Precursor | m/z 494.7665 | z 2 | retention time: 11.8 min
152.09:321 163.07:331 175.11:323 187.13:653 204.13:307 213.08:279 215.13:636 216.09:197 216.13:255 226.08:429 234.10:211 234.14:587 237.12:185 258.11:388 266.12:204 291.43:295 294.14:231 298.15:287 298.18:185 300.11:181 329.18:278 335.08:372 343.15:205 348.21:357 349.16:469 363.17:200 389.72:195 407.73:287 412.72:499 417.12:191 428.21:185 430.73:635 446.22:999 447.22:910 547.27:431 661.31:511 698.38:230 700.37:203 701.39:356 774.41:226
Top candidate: LTINTPDSK
How sure: almost certain, 98%
Chemical formula: C42H73N11O16 | Share of listed intensity explained: 17% | Backbone bonds with an ion: 4 of 8
Fragment assignments: 446.22 = y4 | 547.27 = y5 +T | 661.31 = y6 +N | 774.41 = y7 +I | 428.21 = y4-H2O

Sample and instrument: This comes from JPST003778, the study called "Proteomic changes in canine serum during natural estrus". Conditions of this sample: organism: Canis lupus familiaris; material: serum. The enzyme used for digestion was trypsin.